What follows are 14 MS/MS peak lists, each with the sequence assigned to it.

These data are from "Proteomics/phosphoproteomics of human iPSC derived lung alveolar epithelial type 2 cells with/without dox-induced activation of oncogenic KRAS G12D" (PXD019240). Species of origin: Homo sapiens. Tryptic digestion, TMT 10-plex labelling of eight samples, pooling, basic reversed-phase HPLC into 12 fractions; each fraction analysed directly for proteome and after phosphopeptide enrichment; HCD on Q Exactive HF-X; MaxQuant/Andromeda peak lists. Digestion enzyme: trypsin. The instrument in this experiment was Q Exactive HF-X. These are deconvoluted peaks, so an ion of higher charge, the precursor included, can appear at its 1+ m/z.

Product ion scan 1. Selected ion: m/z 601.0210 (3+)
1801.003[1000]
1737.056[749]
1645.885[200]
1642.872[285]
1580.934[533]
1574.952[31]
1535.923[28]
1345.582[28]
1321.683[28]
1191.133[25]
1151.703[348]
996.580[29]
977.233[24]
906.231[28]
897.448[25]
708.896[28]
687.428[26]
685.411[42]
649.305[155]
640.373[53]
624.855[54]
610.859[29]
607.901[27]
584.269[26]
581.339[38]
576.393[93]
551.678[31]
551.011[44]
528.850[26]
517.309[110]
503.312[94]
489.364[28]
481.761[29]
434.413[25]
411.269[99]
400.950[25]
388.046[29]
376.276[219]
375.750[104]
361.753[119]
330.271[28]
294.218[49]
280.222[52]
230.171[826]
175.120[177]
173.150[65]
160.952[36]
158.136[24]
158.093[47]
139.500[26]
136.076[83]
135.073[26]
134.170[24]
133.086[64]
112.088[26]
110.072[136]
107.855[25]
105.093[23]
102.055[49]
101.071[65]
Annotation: y1 +K(tmt) (376.276), y2 +I (489.364), y3 +S (576.393), b1²⁺ +(tmt)-K(tmt) (294.218), b2²⁺ +Y (375.750), b3²⁺ +A (411.269), y4-NH3 (687.428), y6-H2O²⁺ (481.761), Imm-Q (101.071), Imm-E (102.055), Imm-Y (136.076), tag ion (230.171)
Candidates, best first:
1. (tmt)-K(tmt)YAM(ox)EQSIK(tmt): good

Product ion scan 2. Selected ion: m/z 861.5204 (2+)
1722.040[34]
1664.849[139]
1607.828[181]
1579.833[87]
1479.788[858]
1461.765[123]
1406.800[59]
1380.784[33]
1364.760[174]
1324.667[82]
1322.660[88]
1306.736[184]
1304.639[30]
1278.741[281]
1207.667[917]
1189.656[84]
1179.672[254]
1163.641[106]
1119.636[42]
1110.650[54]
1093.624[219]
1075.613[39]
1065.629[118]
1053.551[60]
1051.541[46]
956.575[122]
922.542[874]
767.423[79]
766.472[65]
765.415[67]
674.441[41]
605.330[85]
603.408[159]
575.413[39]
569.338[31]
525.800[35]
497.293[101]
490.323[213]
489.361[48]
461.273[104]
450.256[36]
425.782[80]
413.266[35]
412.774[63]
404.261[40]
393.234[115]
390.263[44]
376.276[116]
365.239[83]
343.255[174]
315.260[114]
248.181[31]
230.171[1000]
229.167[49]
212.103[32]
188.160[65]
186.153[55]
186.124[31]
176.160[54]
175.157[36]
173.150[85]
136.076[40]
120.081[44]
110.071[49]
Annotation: y1 +K(tmt) (376.276), y2 +L (489.361), y4 +GQ (674.441), y7 +PNA (956.575), y8 +Y (1119.636), b1 +(tmt)-I (343.255), b2 +F (490.323), b3 +L (603.408), b4 +Y (766.472), a1 (315.260), a3 (575.413), p (1722.040), Imm-F (120.081), Imm-Y (136.076), tag ion (230.171)
Candidates, best first:
1. (tmt)-IFLYPNAGQLK(tmt): good

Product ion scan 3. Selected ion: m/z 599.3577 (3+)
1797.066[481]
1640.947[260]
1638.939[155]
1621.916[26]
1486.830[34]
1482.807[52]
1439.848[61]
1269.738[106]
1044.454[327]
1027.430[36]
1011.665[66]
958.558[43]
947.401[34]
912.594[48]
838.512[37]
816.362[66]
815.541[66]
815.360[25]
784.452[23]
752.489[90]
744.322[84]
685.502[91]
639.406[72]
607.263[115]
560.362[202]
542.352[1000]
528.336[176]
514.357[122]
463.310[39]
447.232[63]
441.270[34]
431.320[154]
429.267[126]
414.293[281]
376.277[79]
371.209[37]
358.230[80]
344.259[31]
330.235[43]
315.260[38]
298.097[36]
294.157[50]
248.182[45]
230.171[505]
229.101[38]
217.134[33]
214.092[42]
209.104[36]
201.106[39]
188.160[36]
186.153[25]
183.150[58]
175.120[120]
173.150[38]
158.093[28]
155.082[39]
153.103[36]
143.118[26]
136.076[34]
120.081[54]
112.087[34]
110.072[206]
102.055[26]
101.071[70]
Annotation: y1 +K(tmt) (376.277), y2 +S (463.310), y3 +P (560.362), y7 (958.558), b1 +(tmt)-Q (358.230), b2 +A (429.267), b3 +V (528.336), b6 +PGR (838.512), y3-H2O (542.352), a1 (330.235), Imm-Q (101.071), Imm-R-NH3 (112.087), Imm-F (120.081), tag ion (230.171)
Candidates, best first:
1. (tmt)-QAVPGRPGPFPSK(tmt): firm

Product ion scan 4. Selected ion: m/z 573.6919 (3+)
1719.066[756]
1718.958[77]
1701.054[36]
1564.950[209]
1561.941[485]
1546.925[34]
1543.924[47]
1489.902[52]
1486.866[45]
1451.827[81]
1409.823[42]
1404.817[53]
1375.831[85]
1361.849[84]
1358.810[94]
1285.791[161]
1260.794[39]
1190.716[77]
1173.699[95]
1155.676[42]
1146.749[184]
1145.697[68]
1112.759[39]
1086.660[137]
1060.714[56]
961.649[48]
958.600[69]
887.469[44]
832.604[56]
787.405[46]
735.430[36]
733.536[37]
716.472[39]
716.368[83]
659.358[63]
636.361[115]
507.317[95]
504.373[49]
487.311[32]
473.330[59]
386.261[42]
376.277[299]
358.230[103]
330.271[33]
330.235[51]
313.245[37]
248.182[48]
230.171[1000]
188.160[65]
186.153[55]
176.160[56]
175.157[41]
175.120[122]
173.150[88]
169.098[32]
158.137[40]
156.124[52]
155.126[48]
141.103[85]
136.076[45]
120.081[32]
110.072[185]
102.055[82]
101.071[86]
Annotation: y1 +K(tmt) (376.277), y2 +K(tmt) (733.536), y3 +V (832.604), y4 +E (961.649), y5 +V (1060.714), y7 +AE (1260.794), y8 +T (1361.849), b1 +(tmt)-Q (358.230), b4 +TAE (659.358), b6 +VE (887.469), a1 (330.235), p (1719.066), Imm-Q (101.071), Imm-E (102.055), tag ion (230.171)
Candidates, best first:
1. (tmt)-QTAEVEVK(tmt)K(tmt): good

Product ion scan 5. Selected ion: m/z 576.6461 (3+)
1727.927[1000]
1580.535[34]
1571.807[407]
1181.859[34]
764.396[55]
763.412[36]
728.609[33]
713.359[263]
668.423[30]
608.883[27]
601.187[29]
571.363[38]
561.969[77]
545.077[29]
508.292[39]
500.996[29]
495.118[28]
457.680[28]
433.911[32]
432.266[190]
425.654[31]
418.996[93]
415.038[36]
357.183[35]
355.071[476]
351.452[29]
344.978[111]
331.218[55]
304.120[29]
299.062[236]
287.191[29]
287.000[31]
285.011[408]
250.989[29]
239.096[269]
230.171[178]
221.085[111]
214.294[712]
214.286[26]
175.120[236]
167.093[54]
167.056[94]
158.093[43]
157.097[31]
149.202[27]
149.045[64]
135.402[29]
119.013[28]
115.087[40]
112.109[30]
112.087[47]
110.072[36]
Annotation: y1 +R (175.120), y7 (713.359), y7²⁺ (357.183), b1 +(tmt)-T (331.218), b2 +T (432.266), b7²⁺ (508.292), y1-NH3 (158.093), p (1727.927), Imm-R-NH3 (112.087), tag ion (230.171)
Candidates, best first:
1. (tmt)-TTPQTTRPGPGTER: good

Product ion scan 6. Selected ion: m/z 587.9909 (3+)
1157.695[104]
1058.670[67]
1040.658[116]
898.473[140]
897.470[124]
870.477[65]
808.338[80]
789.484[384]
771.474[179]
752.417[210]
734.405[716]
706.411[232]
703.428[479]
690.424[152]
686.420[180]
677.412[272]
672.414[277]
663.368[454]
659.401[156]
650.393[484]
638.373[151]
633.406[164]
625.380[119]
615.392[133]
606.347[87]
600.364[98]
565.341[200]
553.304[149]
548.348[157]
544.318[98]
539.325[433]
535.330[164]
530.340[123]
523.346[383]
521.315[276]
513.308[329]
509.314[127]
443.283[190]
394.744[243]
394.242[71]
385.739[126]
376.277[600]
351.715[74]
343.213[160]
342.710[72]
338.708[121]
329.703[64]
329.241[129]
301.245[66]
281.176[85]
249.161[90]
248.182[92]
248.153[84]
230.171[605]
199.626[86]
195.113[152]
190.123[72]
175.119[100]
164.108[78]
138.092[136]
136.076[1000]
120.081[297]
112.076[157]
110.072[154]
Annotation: y1 +K(tmt) (376.277), y2 +F (523.346), y3 +D (638.373), y4 +N (752.417), b1 +(tmt)-V (329.241), b2 +N (443.283), b3 +Y (606.347), b4 +G (663.368), b5 +A (734.405), b6 +Y (897.470), a1 (301.245), a5 (706.411), Imm-F (120.081), Imm-Y (136.076), tag ion (230.171), b6 M+1 (898.473)
Candidates, best first:
1. (tmt)-VNYGAYINDFK(tmt): firm

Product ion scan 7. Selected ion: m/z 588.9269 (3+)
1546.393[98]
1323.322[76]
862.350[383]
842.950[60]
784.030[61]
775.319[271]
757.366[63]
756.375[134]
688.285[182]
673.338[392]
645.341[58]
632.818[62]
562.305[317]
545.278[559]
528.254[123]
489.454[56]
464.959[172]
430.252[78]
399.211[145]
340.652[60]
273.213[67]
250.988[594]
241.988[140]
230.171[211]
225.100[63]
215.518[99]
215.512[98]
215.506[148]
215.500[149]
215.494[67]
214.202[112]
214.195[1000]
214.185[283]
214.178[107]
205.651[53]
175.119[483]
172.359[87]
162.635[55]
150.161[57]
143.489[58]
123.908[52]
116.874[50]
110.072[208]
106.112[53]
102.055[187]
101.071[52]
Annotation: y1 +R (175.119), y3 +SH (399.211), y4 +E (528.254), y5 +C(cam) (688.285), y6 +S (775.319), y7 +S (862.350), b2 +(tmt)-AE (430.252), b3 +D (545.278), b4 +Q (673.338), b5-H2O (756.375), b5-NH3 (757.366), a1 (273.213), a4 (645.341), Imm-Q (101.071), Imm-E (102.055), Imm-H (110.072), tag ion (230.171)
Candidates, best first:
1. (tmt)-AEDQTESSC(cam)ESHR: firm

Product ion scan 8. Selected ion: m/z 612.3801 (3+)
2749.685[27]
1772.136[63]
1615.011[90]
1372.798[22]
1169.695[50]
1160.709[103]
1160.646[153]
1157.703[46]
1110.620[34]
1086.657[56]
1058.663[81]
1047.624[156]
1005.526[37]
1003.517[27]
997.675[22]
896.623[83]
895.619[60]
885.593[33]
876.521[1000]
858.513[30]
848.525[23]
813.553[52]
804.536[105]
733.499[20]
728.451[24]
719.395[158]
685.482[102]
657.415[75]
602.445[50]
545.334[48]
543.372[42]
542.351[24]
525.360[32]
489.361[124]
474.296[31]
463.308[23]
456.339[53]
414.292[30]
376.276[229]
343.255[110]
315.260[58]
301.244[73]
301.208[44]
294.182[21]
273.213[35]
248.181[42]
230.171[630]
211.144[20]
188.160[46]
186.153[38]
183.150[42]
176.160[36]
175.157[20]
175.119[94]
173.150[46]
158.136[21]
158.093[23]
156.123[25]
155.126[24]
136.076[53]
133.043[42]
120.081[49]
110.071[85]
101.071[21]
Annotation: y1 +K(tmt) (376.276), y2 +L (489.361), y3 +L (602.445), b4 (876.521), b6 +PI (1086.657), y4-CH4SO (685.482), y6-CH4SO (895.619), b4-H2O (858.513), b7-CH4SO (1169.695), a3 (733.499), a4 (848.525), a6 (1058.663), tag ion (230.171)
Candidates, best first:
1. (tmt)-SK(tmt)SDPIM(ox)LLK(tmt): firm

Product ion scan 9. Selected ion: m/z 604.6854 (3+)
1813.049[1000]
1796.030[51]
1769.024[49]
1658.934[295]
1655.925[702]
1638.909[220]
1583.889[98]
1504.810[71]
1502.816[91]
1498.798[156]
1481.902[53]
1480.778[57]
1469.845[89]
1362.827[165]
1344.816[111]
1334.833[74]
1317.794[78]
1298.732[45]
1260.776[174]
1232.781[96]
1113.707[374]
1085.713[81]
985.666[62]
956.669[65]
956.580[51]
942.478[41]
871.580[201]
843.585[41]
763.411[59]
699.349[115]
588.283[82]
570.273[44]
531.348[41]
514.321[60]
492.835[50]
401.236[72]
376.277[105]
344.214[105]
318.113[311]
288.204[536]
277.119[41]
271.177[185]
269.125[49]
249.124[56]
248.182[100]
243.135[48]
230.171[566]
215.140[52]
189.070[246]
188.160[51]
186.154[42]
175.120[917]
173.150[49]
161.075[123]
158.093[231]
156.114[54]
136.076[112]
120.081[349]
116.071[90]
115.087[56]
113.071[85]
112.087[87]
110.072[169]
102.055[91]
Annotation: y1 +R (175.120), y5 (699.349), y8 +K(tmt)IE (1298.732), b1 +(tmt)-N (344.214), b2 +G (401.236), b3 +L (514.321), b4 +K(tmt) (871.580), b5²⁺ +I (492.835), b6 +E (1113.707), b7 +F (1260.776), y1-NH3 (158.093), a4 (843.585), a6 (1085.713), a7 (1232.781), Imm-E (102.055), Imm-R-NH3 (112.087), Imm-F (120.081), tag ion (230.171)
Candidates, best first:
1. (tmt)-NGLK(tmt)IEFTFER: firm

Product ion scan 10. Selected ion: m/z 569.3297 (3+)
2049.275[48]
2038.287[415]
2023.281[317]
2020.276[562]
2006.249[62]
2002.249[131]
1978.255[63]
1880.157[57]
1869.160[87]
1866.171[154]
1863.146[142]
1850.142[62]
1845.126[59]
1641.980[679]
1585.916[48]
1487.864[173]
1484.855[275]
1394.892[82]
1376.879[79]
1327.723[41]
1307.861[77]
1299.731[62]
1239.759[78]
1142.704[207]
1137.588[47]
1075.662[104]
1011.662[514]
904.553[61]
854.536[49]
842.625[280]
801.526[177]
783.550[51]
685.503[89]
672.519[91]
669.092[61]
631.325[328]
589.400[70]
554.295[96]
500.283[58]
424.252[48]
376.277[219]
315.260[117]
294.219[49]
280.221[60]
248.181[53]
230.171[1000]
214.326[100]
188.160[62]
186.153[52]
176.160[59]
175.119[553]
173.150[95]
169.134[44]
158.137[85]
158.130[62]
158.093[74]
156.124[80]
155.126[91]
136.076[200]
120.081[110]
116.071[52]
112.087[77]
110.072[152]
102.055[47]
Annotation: y1 +R (175.119), y4 +PVE (500.283), y5 +M (631.325), b5 (1075.662), y1-NH3 (158.093), y9-CH4SO (1299.731), b3-CH4SO (783.550), b5-CH4SO (1011.662), b6-CH4SO (1142.704), b7-CH4SO (1239.759), a1 (315.260), a2 (672.519), Imm-E (102.055), Imm-R-NH3 (112.087), tag ion (230.171)
Candidates, best first:
1. (tmt)-IK(tmt)M(ox)IDMPVER: good

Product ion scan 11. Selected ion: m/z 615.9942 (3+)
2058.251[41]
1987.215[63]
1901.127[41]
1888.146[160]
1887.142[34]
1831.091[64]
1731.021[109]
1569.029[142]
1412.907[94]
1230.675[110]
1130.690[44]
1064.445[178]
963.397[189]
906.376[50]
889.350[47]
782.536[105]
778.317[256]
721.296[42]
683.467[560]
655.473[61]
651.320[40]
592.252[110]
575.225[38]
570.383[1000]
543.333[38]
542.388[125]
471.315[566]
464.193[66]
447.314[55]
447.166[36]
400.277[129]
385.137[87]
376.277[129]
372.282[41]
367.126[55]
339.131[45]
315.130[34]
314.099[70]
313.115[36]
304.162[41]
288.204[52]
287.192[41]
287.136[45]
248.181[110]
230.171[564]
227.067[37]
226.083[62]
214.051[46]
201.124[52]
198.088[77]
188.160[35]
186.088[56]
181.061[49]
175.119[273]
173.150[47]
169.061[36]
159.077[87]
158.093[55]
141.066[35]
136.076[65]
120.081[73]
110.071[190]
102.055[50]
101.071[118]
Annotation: y1 +R (175.119), y2 +E (304.162), y3 +C(cam) (464.193), y4 +Q (592.252), y5 +E (721.296), y6 +G (778.317), y7 +Q (906.376), y8 +G (963.397), y9 +T (1064.445), b1 +(tmt)-G (287.192), b2 +I (400.277), b3 +A (471.315), b4 +V (570.383), b5 +I (683.467), b6 +V (782.536), y1-NH3 (158.093), y2-NH3 (287.136), y3-NH3 (447.166), y4-NH3 (575.225), y7-NH3 (889.350), a2 (372.282), a4 (542.388), a5 (655.473), internal TG-H2O (141.066), internal TG (159.077), internal GQ (186.088), internal VT (201.124), internal QGE (315.130), Imm-Q (101.071), Imm-E (102.055), tag ion (230.171)
Candidates, best first:
1. (tmt)-GIAVIVTGQGEQC(cam)ER: firm

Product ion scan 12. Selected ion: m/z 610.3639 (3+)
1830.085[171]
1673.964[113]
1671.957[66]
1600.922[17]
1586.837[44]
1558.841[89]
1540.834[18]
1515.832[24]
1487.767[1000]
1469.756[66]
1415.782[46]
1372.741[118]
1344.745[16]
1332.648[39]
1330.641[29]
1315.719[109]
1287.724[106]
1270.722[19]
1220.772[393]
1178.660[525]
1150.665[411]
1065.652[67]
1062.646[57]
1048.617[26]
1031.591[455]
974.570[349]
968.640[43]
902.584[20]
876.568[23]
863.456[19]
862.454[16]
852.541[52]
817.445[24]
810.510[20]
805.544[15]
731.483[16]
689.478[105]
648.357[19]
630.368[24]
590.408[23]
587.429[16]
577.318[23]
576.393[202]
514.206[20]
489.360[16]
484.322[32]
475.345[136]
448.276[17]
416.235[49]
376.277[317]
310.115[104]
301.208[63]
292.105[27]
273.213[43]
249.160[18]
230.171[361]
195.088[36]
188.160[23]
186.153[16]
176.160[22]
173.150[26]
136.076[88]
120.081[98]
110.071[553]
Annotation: y1 +K(tmt) (376.277), y4²⁺ +K(tmt)AY (484.322), b1 +(tmt)-A (301.208), b2 +F (448.276), b3 +E (577.318), b4 +A (648.357), b6 +VD (862.454), a1 (273.213), Imm-F (120.081), Imm-Y (136.076), tag ion (230.171)
Candidates, best first:
1. (tmt)-AFEAVDK(tmt)AYK(tmt): good

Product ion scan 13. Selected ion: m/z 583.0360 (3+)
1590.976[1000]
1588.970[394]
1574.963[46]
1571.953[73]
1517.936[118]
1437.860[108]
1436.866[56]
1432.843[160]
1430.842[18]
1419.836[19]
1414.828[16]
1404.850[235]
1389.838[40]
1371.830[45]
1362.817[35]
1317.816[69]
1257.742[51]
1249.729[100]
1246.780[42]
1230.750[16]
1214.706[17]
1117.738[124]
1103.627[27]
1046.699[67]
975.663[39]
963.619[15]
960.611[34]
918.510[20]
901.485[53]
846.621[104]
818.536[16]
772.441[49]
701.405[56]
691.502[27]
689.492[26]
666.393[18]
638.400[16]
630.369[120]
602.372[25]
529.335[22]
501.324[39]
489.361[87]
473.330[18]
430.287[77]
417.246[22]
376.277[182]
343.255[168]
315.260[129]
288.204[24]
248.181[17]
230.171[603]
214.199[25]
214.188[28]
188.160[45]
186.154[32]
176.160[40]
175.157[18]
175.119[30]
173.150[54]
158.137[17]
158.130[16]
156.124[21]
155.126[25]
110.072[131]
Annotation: y1 +K(tmt) (376.277), y2 +L (489.361), y3 +K(tmt) (846.621), y4 +E (975.663), y5 +A (1046.699), y6 +A (1117.738), y7 +E (1246.780), y8 +A (1317.816), y9 +S (1404.850), b1 +(tmt)-L (343.255), b2 +S (430.287), b3 +A (501.324), b4 +E (630.369), b5 +A (701.405), b6 +A (772.441), b7 +E (901.485), b9 +K(tmt)L (1371.830), a1 (315.260), a3 (473.330), a4 (602.372), tag ion (230.171)
Candidates, best first:
1. (tmt)-LSAEAAEK(tmt)LK(tmt): firm

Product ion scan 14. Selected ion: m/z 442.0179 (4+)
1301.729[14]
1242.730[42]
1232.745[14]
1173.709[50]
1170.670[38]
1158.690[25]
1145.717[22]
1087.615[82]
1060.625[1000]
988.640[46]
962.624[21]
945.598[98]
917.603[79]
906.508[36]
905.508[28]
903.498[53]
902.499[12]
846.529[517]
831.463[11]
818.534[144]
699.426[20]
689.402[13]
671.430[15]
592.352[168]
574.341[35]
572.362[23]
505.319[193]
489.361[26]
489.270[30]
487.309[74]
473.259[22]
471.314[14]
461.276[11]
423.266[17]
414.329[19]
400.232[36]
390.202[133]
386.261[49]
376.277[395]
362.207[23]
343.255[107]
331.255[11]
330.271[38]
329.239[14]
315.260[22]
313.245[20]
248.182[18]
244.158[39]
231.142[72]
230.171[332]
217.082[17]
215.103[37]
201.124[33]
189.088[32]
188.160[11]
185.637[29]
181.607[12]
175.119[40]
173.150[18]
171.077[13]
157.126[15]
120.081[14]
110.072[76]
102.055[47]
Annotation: y1 +K(tmt) (376.277), y2 +E (505.319), y3 +S (592.352), b1 +(tmt)-C(cam) (390.202), b2 +V (489.270), b3 +K(tmt) (846.529), b4 +V (945.598), b5 +D (1060.625), b6 +L (1173.709), y2-H2O (487.309), y2-H2O²⁺ (244.158), y3-H2O (574.341), y6-NH3 (902.499), b7-H2O (1242.730), a1 (362.207), a2 (461.276), a3 (818.534), a4 (917.603), a6 (1145.717), internal SE-CO (189.088), internal LS (201.124), internal VD (215.103), internal SE (217.082), internal K(tmt)VD (572.362), internal VK(tmt)VD (671.430), Imm-E (102.055), tag ion (230.171)
Candidates, best first:
1. (tmt)-C(cam)VK(tmt)VDLSEK(tmt): firm